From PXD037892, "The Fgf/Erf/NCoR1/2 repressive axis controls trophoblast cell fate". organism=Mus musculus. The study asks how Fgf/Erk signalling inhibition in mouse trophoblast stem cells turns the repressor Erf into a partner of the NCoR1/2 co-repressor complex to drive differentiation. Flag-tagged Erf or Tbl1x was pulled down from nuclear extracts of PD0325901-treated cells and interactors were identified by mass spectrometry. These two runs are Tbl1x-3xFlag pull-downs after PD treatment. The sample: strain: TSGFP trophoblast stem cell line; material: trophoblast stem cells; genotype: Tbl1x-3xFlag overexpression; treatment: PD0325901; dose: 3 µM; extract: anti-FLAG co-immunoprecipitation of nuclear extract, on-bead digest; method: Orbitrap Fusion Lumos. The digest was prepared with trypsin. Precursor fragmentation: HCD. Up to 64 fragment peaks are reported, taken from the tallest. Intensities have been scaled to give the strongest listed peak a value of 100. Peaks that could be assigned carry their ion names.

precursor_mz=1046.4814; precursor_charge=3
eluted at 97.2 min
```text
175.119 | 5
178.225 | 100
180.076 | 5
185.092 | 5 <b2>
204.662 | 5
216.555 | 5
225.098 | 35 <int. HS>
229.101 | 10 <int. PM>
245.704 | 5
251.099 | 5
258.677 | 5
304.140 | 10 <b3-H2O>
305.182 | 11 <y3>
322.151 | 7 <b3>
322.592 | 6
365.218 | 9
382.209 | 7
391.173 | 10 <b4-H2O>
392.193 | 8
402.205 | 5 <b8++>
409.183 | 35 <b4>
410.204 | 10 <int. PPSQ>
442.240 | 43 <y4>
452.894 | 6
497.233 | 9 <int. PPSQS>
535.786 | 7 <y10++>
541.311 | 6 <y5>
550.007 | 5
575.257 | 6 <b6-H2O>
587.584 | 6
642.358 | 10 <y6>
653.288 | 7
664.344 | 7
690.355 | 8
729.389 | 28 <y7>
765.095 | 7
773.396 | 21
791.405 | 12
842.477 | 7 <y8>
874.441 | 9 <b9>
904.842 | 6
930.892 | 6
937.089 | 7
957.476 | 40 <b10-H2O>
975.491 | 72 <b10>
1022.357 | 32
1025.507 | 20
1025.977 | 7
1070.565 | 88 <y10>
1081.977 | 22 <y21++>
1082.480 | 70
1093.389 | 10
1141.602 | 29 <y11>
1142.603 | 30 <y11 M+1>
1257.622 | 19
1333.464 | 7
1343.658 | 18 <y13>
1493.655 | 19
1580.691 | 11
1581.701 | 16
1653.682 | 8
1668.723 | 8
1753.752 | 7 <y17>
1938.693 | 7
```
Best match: SPHSPSPIATPPSQSSSC(mmts)SDAPMLSTVHSAK, probability 99%
Formula: C130H209N37O47S3; Calculated mass: 3136.4264 Da; Share of listed intensity explained: 53%; Bond coverage: 16 of 30; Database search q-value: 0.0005; Taxon: Mus musculus; Precursor neutral mass: 3136.422 Da